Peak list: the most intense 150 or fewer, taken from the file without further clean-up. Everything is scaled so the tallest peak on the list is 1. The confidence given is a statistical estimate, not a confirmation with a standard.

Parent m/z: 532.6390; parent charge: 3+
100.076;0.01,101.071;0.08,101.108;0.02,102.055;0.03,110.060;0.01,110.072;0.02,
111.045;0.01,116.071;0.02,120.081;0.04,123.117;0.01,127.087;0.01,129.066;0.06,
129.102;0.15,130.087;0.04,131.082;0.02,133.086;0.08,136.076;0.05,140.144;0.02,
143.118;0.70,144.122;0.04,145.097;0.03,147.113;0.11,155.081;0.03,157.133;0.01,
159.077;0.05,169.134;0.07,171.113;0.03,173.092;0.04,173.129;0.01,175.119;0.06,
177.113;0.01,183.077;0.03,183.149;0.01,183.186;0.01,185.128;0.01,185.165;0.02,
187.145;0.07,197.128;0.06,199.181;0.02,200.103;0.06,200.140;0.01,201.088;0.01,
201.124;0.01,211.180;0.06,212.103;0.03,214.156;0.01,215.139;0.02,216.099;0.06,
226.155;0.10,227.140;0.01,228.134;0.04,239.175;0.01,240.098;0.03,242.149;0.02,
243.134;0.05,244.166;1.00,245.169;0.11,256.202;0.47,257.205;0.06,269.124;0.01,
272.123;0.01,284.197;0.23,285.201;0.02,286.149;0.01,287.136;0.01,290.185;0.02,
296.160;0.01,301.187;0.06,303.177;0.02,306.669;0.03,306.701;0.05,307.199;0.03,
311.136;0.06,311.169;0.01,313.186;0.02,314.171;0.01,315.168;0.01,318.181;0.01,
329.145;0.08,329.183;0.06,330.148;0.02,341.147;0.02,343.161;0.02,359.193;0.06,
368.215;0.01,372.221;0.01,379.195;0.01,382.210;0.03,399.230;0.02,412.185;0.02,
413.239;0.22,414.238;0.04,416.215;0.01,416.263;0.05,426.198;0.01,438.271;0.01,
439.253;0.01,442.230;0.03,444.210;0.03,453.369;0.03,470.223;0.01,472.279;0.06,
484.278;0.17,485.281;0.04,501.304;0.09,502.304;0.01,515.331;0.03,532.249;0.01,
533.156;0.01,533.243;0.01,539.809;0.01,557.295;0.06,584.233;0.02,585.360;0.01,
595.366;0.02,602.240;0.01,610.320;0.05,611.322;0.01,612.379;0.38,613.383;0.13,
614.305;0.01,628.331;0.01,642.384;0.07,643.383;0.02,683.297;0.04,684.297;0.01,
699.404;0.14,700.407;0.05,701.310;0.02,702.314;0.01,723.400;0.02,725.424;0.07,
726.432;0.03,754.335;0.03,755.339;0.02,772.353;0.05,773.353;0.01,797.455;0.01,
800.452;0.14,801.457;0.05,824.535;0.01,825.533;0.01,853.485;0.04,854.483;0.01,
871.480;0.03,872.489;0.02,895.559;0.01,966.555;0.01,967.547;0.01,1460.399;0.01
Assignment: (cam)-LLEAQIATGGIIDPK
Confidence: 0.90
Formula: C71H122N18O23 | Monoisotopic mass: 1594.8930 Da | Cleavages seen: 13 of 14 | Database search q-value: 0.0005 | From protein: Desmoplakin (DSP, P15924) | Observed mass: 1594.895 Da | Residues the ladder does not order: Q5-I6
Peak labels:
101.071	imm. Q
101.108	imm. K
102.055	imm. E
129.102	y1-H2O
130.087	y1-NH3
131.082	int. TG-CO
143.118	a1
144.122	a1 M+1
145.097	int. AT-CO
147.113	y1
155.081	int. AT-H2O
157.133	int. IA-CO
159.077	int. TG
171.113	b1
173.092	int. AT
183.077	int. EA-H2O
185.128	int. IA
200.103	int. AQ
201.088	int. EA
214.156	int. QI-CO
215.139	int. LE-CO
216.099	int. TGG
226.155	y2-H2O
227.140	y2-NH3
228.134	int. GGI
242.149	int. QI
243.134	int. LE
244.166	y2
245.169	y2 M+1
256.202	a2
257.205	a2 M+1
284.197	b2
285.201	b2 M+1
287.136	int. ATGG
296.160	int. LEA-H2O
311.136	int. EAQ-H2O
313.186	int. AQI
314.171	int. LEA
329.145	int. EAQ
329.183	int. TGGI
330.148	int. EAQ M+1
359.193	y3
413.239	b3
414.238	int. QIAT
439.253	int. IIDP
442.230	int. LEAQ
472.279	y4
484.278	b4
485.281	b4 M+1
585.360	y5
642.384	y6
643.383	y6 M+1
699.404	y7
700.407	y7 M+1
725.424	b6
726.432	b6 M+1
800.452	y8
801.457	y8 M+1
853.485	y9-H2O
854.483	y9-H2O M+1
966.555	y10-H2O
967.547	y10-NH3

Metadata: This one is from Homo sapiens. Conditions of this sample: material: skin stratum corneum (tape strip); clinical group: actinic keratosis lesion. Protease for the digest: trypsin. Which instrument and fragmentation? Q Exactive and HCD.